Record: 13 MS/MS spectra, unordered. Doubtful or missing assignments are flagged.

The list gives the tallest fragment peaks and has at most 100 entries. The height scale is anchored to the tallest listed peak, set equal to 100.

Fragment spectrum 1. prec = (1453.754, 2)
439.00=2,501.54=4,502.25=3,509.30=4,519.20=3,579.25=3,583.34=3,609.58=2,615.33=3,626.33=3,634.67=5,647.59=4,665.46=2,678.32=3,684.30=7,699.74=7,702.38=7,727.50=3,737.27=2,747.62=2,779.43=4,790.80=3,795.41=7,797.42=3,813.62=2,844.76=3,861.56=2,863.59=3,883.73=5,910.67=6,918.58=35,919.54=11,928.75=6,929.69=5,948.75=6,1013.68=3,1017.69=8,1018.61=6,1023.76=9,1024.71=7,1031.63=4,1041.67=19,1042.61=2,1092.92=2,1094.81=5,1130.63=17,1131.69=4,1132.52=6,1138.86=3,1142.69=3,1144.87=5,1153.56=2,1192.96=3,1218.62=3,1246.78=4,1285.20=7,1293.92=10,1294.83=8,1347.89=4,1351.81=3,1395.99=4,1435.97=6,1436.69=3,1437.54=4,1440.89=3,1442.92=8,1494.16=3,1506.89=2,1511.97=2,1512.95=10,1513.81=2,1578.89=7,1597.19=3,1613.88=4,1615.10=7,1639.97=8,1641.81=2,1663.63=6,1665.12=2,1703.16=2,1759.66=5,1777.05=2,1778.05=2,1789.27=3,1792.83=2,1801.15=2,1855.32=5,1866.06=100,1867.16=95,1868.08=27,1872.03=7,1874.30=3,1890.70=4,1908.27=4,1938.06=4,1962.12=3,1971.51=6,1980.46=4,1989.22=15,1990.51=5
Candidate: LILSGELDSLPEQAFYLVGNIDEATAK, confident, 98%
Monoisotopic mass: 2905.4961 Da
Backbone bonds with an ion: 11 of 26
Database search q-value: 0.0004
Neutral mass: 2905.493 Da
Order taken from the database: L1-S9, N20-K27
Peaks accounted for: y8 at 861.56, y9 at 918.58, y10 at 1017.69, y11 at 1130.63, y12 at 1293.92, y13 at 1440.89, y14 at 1511.97, y15 at 1639.97, y17 at 1866.06, b9 at 928.75, b10 at 1041.67, b11 at 1138.86, b13 at 1395.99, b15 at 1613.88, b16 at 1777.05, b18 at 1989.22, y18-NH3 at 1962.12, b9-H2O at 910.67, b10-H2O at 1023.76, b17-H2O at 1872.03, a8 at 813.62, a10 at 1013.68, y9 iso1 at 919.54, y10 iso1 at 1018.61, b10-H2O iso1 at 1024.71, b10 iso1 at 1042.61, y11 iso1 at 1131.69, y12 iso1 at 1294.83, b16 iso1 at 1778.05, y17 iso1 at 1867.16

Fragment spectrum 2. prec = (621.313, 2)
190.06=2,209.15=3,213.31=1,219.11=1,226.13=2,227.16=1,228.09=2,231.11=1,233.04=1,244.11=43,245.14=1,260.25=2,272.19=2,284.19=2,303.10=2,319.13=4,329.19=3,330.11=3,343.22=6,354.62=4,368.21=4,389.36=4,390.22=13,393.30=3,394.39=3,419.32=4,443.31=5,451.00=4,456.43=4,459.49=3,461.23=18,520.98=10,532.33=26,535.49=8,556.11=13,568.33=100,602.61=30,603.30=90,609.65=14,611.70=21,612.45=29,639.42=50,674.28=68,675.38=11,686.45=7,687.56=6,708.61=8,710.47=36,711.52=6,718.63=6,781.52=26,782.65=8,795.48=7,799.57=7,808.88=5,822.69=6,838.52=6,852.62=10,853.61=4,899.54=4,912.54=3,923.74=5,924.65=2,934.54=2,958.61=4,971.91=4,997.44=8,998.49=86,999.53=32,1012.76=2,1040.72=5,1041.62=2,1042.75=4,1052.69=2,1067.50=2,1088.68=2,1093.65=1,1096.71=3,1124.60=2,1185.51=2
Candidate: (ac)-M(ox)EAAAAAPQVPK, confident, 99%
Monoisotopic mass: 1240.6122 Da
Backbone bonds with an ion: 9 of 11
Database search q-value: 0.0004
Neutral mass: 1240.611 Da
Order taken from the database: P8-Q9, P11-K12
Peaks accounted for: y2 at 244.11, y3 at 343.22, y5 at 568.33, y6 at 639.42, y7 at 710.47, y8 at 781.52, y9 at 852.62, y11 at 1052.69, b1 at 190.06, b2 at 319.13, b3 at 390.22, b4 at 461.23, b5 at 532.33, b6 at 603.30, b7 at 674.28, b9 at 899.54, b10 at 998.49, b4-H2O at 443.31, parent-H2O(2+) at 612.45, b7 iso1 at 675.38, y7 iso1 at 711.52, y8 iso1 at 782.65, y9 iso1 at 853.61, b10 iso1 at 999.53

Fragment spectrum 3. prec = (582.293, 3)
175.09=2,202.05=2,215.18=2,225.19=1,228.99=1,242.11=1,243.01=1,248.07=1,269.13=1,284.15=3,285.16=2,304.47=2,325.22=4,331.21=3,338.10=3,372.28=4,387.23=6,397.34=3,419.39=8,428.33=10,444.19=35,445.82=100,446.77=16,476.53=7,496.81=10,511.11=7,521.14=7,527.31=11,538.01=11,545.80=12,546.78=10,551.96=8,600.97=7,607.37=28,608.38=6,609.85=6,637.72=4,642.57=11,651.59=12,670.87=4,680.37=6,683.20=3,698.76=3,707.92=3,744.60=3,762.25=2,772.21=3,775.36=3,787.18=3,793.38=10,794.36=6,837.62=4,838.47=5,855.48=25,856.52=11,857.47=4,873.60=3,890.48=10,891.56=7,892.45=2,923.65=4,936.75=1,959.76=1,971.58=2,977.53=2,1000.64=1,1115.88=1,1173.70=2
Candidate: TTKPVPSGSPWYGPDR, confident, 99%
Monoisotopic mass: 1743.8580 Da
Backbone bonds with an ion: 7 of 15
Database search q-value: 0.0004
Neutral mass: 1743.857 Da
Order taken from the database: T1-K3, P4-V5, P6-G8, W11-Y12, P14-R16
Peaks accounted for: y3 at 387.23, y4 at 444.19, y6 at 793.38, y6(2+) at 397.34, y7 at 890.48, y7(2+) at 445.82, y8 at 977.53, y11(2+) at 609.85, y13(2+) at 707.92, b3 at 331.21, b5 at 527.31, b9 at 855.48, b12(2+) at 651.59, y6-H2O at 775.36, b9-NH3 at 838.47, b9-H2O(2+) at 419.39, b12-H2O(2+) at 642.57, b13-H2O(2+) at 670.87, b4 or b9(2+) at 428.33, y5 or b6-NH3 at 607.37, y6 iso1 at 794.36, b9 iso1 at 856.52, y7 iso1 at 891.56

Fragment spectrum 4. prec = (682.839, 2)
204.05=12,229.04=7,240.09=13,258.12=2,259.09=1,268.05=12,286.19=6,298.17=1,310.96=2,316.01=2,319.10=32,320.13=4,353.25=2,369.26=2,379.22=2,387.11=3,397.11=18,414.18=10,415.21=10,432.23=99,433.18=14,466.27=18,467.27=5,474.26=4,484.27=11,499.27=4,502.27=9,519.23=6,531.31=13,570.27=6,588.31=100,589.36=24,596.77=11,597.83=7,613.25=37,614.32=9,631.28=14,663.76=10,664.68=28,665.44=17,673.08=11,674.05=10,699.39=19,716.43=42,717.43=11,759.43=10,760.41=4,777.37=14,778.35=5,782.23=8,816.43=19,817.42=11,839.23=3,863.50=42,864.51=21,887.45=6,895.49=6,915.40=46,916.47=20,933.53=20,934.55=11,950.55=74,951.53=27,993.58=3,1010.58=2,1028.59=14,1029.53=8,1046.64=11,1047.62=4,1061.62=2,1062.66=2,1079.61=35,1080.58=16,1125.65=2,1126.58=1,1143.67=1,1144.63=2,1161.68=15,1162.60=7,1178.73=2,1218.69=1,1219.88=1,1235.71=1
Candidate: EGVESFQGVLDGK, confident, 99%
Monoisotopic mass: 1363.6620 Da
Backbone bonds with an ion: 10 of 12
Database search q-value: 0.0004
Neutral mass: 1363.663 Da
Order taken from the database: E1-G2, G12-K13
Peaks accounted for: y2 at 204.05, y3 at 319.10, y4 at 432.23, y5 at 531.31, y6 at 588.31, y7 at 716.43, y8 at 863.50, y9 at 950.55, y10 at 1079.61, y11 at 1178.73, b3 at 286.19, b4 at 415.21, b5 at 502.27, b7 at 777.37, b9 at 933.53, b10 at 1046.64, y4-H2O at 414.18, y6-H2O at 570.27, y7-NH3 at 699.39, b3-H2O at 268.05, b4-H2O at 397.11, b5-H2O at 484.27, b6-H2O at 631.28, b7-H2O at 759.43, b8-H2O at 816.43, b9-H2O at 915.40, b10-H2O at 1028.59, b11-NH3 at 1144.63, a4 at 387.11, a5 at 474.26, b11 or y11-NH3 at 1161.68, y4 iso1 at 433.18, y6 iso1 at 589.36, y7 iso1 at 717.43, b7 iso1 at 778.35, b8-H2O iso1 at 817.42, y8 iso1 at 864.51, b9 iso1 at 934.55, y9 iso1 at 951.53, b10 iso1 at 1047.62, y10 iso1 at 1080.58

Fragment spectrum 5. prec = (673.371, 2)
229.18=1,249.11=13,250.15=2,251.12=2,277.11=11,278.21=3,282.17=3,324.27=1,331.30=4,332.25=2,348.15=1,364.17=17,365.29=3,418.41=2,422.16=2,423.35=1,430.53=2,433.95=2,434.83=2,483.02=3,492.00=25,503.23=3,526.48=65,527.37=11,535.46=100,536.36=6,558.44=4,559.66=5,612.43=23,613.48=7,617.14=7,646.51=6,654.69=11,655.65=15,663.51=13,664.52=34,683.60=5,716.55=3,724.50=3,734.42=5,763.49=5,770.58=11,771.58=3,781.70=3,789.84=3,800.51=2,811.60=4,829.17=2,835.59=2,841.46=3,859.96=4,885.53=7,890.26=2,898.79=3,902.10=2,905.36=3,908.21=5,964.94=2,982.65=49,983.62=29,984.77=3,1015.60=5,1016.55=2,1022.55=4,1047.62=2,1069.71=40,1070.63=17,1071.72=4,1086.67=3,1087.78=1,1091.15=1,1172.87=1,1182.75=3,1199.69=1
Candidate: LYSPDSAPALAIK, confident, 99%
Monoisotopic mass: 1344.7289 Da
Backbone bonds with an ion: 9 of 12
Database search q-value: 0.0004
Neutral mass: 1344.727 Da
Order taken from the database: P4-D5, P8-L10
Peaks accounted for: y3 at 331.30, y6 at 612.43, y7 at 683.60, y8 at 770.58, y10 at 982.65, y10(2+) at 492.00, y11 at 1069.71, y11(2+) at 535.46, y12(2+) at 617.14, b2 at 277.11, b3 at 364.17, b6 at 663.51, b7 at 734.42, b10 at 1015.60, b11 at 1086.67, b12 at 1199.69, y11-H2O(2+) at 526.48, b5-H2O at 558.44, b7-H2O at 716.55, a2 at 249.11, parent-H2O(2+) at 664.52, b3 iso1 at 365.29, y6 iso1 at 613.48, y8 iso1 at 771.58, y10 iso1 at 983.62, b10 iso1 at 1016.55, y11 iso1 at 1070.63, b11 iso1 at 1087.78

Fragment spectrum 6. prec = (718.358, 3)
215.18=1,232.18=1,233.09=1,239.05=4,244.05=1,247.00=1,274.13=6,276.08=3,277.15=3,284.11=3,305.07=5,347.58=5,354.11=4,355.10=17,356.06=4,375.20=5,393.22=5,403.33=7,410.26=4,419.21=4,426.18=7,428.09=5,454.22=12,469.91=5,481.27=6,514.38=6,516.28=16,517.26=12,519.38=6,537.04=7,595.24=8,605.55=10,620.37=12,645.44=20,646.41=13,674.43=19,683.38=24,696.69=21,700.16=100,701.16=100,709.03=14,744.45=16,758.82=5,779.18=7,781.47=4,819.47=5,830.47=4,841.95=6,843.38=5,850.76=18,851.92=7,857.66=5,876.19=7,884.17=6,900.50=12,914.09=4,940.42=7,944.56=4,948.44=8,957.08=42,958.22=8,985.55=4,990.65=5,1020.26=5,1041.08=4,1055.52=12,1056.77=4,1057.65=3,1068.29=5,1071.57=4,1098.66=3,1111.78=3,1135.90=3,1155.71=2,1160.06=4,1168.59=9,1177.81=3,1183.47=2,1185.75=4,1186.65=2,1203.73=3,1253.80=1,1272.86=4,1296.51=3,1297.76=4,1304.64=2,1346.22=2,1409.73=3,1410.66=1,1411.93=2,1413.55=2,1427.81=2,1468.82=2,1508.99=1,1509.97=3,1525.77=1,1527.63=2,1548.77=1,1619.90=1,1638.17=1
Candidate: (pyro)-QDQVDDEELLQLVELEVR, fairly confident, 90%
Monoisotopic mass: 2152.0536 Da
Backbone bonds with an ion: 10 of 17
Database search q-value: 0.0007
Neutral mass: 2152.052 Da
Order taken from the database: Q1-Q3, D5-L9, V17-R18
Peaks accounted for: y2 at 274.13, y3 at 403.33, y4 at 516.28, y5 at 645.44, y6 at 744.45, y7 at 857.66, y8 at 985.55, y9 at 1098.66, y14(2+) at 850.76, b3 at 355.10, b4 at 454.22, b9 at 1055.52, b10 at 1168.59, b11 at 1296.51, b12 at 1409.73, b14(2+) at 819.47, b15(2+) at 876.19, b16(2+) at 940.42, b12-H2O(2+) at 696.69, b3 iso1 at 356.06, b12 iso1 at 1410.66

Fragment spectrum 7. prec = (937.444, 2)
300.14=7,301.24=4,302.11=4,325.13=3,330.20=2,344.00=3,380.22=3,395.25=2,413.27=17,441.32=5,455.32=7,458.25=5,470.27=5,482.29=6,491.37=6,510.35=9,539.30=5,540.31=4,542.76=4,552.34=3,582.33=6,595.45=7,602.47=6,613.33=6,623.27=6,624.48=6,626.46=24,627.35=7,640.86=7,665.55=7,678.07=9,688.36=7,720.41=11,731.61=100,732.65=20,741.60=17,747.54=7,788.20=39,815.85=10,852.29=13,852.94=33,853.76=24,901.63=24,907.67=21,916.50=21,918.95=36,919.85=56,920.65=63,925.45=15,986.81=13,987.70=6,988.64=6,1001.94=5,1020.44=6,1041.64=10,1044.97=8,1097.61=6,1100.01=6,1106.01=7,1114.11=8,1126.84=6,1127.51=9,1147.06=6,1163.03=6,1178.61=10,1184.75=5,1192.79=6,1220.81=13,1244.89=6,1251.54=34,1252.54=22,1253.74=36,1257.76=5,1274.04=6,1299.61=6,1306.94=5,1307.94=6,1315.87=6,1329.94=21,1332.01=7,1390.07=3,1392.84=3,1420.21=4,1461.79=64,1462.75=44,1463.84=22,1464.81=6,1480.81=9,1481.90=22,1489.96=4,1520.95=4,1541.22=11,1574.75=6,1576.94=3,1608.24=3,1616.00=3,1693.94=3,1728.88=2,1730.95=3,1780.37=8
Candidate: LWIPLPC(cam)SC(cam)DDVDGVK, fairly confident, 90%
Monoisotopic mass: 1872.8750 Da
Backbone bonds with an ion: 7 of 15
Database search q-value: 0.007
Neutral mass: 1872.873 Da
Order taken from the database: L1-W2, C7-S8, D10-K16
Peaks accounted for: y7 at 747.54, y8 at 907.67, y11 at 1251.54, y11(2+) at 626.46, y13 at 1461.79, y13(2+) at 731.61, y14 at 1574.75, y14(2+) at 788.20, b2 at 300.14, b3 at 413.27, b4 at 510.35, b5 at 623.27, b6 at 720.41, b9 at 1127.51, b3-H2O at 395.25, a4 at 482.29, a5 at 595.45, y11 iso1 at 1252.54, y13 iso1 at 1462.75

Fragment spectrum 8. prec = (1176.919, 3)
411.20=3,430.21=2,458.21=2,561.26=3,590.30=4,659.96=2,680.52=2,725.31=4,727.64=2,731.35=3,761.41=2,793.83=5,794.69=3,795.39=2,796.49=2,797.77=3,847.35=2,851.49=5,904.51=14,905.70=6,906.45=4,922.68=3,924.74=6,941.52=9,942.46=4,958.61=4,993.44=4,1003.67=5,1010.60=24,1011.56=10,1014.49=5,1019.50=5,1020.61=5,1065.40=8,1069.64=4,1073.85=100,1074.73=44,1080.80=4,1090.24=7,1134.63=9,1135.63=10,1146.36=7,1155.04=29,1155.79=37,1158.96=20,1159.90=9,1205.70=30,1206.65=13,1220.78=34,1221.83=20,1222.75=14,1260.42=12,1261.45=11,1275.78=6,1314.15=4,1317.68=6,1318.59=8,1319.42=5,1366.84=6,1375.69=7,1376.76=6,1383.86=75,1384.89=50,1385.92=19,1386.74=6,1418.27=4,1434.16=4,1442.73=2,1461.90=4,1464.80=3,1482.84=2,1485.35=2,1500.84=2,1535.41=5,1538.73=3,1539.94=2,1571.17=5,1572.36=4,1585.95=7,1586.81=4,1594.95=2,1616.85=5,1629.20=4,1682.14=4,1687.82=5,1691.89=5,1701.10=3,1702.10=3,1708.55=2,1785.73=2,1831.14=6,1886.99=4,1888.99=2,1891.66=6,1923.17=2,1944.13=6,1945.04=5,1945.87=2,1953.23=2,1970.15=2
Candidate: IAGGPLGEVTDPLYPGGSFDPLGLADDPEAFAELK, tentative, 45% or IAGGPLGEVTDPIYPGGSFDPLGLADDPEAFAELK, tentative, 45%
Leucine and isoleucine cannot be told apart here.
Neutral mass: 3527.735 Da
Peaks accounted for under the best match: y8 at 904.51, y9 at 1019.50, y10 at 1134.63, y11 at 1205.70, y12 at 1318.59, y12(2+) at 659.96, y13 at 1375.69, y15 at 1585.95, y16 at 1701.10, y17(2+) at 924.74, y21(2+) at 1073.85, y22(2+) at 1155.04, y24(2+) at 1260.42, y25(2+) at 1317.68, y34(2+) at 1708.55, b11 at 1010.60, b13 at 1220.78, b14 at 1383.86, b17 at 1594.95, b20 at 1944.13, b30(2+) at 1461.90, b31(2+) at 1535.41, b34(2+) at 1691.89, y8 iso1 at 905.70, b11 iso1 at 1011.56, y11 iso1 at 1206.65, b13 iso1 at 1221.83, y12 iso1 at 1319.42, y13 iso1 at 1376.76, b14 iso1 at 1384.89, y15 iso1 at 1586.81, y16 iso1 at 1702.10, b20 iso1 at 1945.04

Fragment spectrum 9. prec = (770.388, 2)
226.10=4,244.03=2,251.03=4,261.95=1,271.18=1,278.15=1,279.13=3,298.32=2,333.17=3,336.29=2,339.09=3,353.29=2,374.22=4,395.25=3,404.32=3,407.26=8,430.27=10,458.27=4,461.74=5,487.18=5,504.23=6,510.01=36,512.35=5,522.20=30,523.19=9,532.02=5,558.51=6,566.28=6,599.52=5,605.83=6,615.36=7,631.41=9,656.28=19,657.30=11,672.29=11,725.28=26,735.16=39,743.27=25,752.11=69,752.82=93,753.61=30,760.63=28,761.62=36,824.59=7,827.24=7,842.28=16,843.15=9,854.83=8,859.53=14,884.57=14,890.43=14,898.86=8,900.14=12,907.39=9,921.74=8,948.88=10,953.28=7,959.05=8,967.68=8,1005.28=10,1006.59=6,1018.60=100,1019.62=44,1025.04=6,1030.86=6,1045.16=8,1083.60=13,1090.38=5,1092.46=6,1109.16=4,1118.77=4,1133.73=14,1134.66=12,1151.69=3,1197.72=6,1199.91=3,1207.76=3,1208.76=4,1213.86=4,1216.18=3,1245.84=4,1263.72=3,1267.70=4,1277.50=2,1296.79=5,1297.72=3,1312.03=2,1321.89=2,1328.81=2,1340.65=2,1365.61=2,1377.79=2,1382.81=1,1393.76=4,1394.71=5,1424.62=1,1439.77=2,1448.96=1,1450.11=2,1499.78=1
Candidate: DYQDPPPAPLIDAK, confident, 99%
Monoisotopic mass: 1538.7617 Da
Backbone bonds with an ion: 8 of 13
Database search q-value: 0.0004
Neutral mass: 1538.761 Da
Order taken from the database: D1-Y2, P7-A8, P9-I11, D12-A13
Peaks accounted for: y3 at 333.17, y6 at 656.28, y8 at 824.59, y9 at 921.74, y10 at 1018.60, y10(2+) at 510.01, y11 at 1133.73, y12(2+) at 631.41, b2 at 279.13, b3 at 407.26, b4 at 522.20, b8 at 884.57, b11 at 1207.76, b13 at 1393.76, b4-H2O at 504.23, a2 at 251.03, parent-H2O(2+) at 761.62, b4 iso1 at 523.19, y6 iso1 at 657.30, y10 iso1 at 1019.62, y11 iso1 at 1134.66

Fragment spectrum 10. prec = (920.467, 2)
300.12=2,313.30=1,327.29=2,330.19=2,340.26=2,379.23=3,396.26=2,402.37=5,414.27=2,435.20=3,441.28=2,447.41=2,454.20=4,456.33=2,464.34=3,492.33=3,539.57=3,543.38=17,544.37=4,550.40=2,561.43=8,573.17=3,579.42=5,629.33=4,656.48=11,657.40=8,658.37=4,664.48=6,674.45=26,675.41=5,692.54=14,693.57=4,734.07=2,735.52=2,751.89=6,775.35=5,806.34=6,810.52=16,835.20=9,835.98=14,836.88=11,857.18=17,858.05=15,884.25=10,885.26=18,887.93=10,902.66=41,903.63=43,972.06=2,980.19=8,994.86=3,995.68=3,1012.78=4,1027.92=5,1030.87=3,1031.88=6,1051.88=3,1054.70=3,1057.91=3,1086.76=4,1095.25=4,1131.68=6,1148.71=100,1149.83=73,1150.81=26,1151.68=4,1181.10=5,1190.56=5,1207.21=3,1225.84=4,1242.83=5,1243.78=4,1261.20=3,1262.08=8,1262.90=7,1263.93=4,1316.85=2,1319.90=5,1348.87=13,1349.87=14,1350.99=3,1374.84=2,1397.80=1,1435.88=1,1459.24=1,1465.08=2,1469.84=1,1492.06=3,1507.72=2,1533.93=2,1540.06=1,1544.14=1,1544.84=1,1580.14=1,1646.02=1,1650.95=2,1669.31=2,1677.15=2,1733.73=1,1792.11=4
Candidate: FSSGLSLPQIC(cam)ENFIK, confident, 99%
Monoisotopic mass: 1838.9237 Da
Backbone bonds with an ion: 6 of 15
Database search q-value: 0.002
Neutral mass: 1838.919 Da
Order taken from the database: F1-G4, P8-I10, C11-E12, N13-K16
Peaks accounted for: y6 at 810.52, y9 at 1148.71, y11 at 1348.87, b4 at 379.23, b5 at 492.33, b6 at 579.42, b7 at 692.54, b12 at 1319.90, y9-NH3 at 1131.68, b6-H2O at 561.43, b7-H2O at 674.45, b10-H2O at 1012.78, a5 at 464.34, a7 at 664.48, b7-H2O iso1 at 675.41, b7 iso1 at 693.57, y9 iso1 at 1149.83, y11 iso1 at 1349.87

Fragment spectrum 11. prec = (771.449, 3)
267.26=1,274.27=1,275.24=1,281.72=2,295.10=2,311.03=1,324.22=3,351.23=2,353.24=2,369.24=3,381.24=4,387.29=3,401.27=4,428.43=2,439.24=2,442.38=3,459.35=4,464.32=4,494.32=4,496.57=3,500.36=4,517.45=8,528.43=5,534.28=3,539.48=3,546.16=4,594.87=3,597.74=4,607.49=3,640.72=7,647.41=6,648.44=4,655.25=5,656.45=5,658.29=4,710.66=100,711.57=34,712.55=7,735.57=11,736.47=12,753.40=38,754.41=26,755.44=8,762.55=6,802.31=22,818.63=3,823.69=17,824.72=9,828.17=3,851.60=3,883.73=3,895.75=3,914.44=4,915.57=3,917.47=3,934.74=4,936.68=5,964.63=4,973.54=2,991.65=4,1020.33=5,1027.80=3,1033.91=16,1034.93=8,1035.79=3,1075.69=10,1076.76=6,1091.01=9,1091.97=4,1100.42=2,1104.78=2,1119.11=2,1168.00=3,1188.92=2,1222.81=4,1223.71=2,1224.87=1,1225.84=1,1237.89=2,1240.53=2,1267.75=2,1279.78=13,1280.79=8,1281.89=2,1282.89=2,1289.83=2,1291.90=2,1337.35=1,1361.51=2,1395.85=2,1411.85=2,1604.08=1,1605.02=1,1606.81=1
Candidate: DSLIM(ox)KEEIFGPLLPILIVR, fairly confident, 90%
Monoisotopic mass: 2311.3225 Da
Backbone bonds with an ion: 6 of 19
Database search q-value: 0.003
Neutral mass: 2311.325 Da
Order taken from the database: D1-I9, P12-L13, P15-I18, V19-R20
Peaks accounted for: y6 at 710.66, y7 at 823.69, y9 at 1033.91, y9(2+) at 517.45, y10(2+) at 546.16, y11 at 1237.89, b9 at 1075.69, b10 at 1222.81, b11 at 1279.78, b14(2+) at 802.31, b18(2+) at 1020.33, b13-H2O(2+) at 736.47, y10 or y19-NH3(2+) at 1091.01, y6 iso1 at 711.57, y7 iso1 at 824.72, y9 iso1 at 1034.93, b9 iso1 at 1076.76, b10 iso1 at 1223.71, b11 iso1 at 1280.79

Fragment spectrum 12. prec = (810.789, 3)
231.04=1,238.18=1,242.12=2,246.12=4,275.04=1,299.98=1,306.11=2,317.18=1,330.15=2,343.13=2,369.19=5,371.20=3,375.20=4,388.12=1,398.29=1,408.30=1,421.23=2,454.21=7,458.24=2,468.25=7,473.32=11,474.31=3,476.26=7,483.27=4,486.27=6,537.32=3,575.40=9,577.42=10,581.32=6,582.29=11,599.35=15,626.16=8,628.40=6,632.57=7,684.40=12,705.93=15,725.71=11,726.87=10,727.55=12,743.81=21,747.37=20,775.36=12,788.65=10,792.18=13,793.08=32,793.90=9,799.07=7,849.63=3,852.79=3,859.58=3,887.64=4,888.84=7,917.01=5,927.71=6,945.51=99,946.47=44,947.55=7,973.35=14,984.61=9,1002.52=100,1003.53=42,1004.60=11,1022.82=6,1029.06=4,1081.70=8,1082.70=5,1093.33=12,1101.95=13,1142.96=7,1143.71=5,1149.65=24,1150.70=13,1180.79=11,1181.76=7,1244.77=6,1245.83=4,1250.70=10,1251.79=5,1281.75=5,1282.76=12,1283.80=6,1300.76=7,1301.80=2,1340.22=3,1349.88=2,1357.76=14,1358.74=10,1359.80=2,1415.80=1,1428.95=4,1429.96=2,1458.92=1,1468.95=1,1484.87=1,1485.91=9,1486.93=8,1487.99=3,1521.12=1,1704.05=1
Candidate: VETGVIKPGTVVTFGPTGLTTEVK, confident, 99%
Monoisotopic mass: 2429.3417 Da
Backbone bonds with an ion: 18 of 23
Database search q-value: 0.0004
Neutral mass: 2429.345 Da
Order taken from the database: V1-E2, P8-G9, T10-V11, G18-L19, V23-K24
Peaks accounted for: y2 at 246.12, y3 at 375.20, y4 at 476.26, y5 at 577.42, y7 at 747.37, y9 at 945.51, y9(2+) at 473.32, y10 at 1002.52, y11 at 1149.65, y11(2+) at 575.40, y12 at 1250.70, y12(2+) at 626.16, y13 at 1349.88, y15(2+) at 775.36, y18(2+) at 917.01, y19(2+) at 973.35, y20(2+) at 1022.82, y22(2+) at 1101.95, b3 at 330.15, b5 at 486.27, b6 at 599.35, b7 at 727.55, b11 at 1081.70, b12 at 1180.79, b13 at 1281.75, b14 at 1428.95, b15 at 1485.91, b15(2+) at 743.81, b16(2+) at 792.18, b19(2+) at 927.71, b21(2+) at 1029.06, b22(2+) at 1093.33, y10-H2O at 984.61, b4-H2O at 369.19, b5-H2O at 468.25, b6-H2O at 581.32, b13-H2O(2+) at 632.57, b14-H2O(2+) at 705.93, y9 iso1 at 946.47, y10 iso1 at 1003.53, b11 iso1 at 1082.70, y11 iso1 at 1150.70, b12 iso1 at 1181.76, y12 iso1 at 1251.79, b14 iso1 at 1429.96, b15 iso1 at 1486.93

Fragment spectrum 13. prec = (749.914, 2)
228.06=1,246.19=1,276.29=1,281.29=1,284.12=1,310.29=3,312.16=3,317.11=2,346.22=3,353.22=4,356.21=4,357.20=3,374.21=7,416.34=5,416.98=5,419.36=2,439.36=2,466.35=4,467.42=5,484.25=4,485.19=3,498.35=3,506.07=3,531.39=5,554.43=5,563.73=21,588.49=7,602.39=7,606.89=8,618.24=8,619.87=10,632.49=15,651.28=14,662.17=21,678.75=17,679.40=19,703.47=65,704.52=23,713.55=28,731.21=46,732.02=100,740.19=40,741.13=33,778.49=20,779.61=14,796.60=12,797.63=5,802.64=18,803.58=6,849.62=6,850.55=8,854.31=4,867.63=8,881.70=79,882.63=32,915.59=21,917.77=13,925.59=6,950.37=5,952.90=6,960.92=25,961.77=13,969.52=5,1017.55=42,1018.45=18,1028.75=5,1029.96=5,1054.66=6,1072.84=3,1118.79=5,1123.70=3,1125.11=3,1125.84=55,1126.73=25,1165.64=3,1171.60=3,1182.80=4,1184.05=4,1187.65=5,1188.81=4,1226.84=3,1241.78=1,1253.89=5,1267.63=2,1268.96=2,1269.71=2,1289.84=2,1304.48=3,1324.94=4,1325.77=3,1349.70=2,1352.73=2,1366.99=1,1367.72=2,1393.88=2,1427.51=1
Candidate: TGNTPILVATDVAAR, confident, 99%
Monoisotopic mass: 1497.8151 Da
Backbone bonds with an ion: 12 of 14
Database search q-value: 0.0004
Neutral mass: 1497.813 Da
Order taken from the database: T1-N3
Peaks accounted for: y2 at 246.19, y4 at 416.34, y5 at 531.39, y6 at 632.49, y7 at 703.47, y8 at 802.64, y9 at 915.59, y10 at 1028.75, y11 at 1125.84, y11(2+) at 563.73, y12 at 1226.84, b4 at 374.21, b8 at 796.60, b9 at 867.63, b12 at 1182.80, b13 at 1253.89, b14 at 1324.94, y13-H2O(2+) at 662.17, b4-H2O at 356.21, b7-H2O at 679.40, b8-H2O at 778.49, b9-H2O at 849.62, b9-NH3 at 850.55, b12-NH3 at 1165.64, a4 at 346.22, y7 iso1 at 704.52, b8 iso1 at 797.63, y8 iso1 at 803.58, y11 iso1 at 1126.73, b14 iso1 at 1325.77

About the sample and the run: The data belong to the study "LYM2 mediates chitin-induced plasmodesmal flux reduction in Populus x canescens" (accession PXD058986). The specimen is from Populus tremula x Populus alba. Leaf extract chitin magnetic-bead pull-down, SDS-PAGE, excised gel region in-gel trypsin digest, C18 stage tip; nanoLC on Acclaim PepMap RSLC, Orbitrap Velos Pro, data-dependent top15 CID in ion trap (MaxQuant peak lists). The proteins had been digested by trypsin. Acquisition instrument: LTQ Orbitrap Velos. The fragment scans are low resolution (about ±0.5 m/z).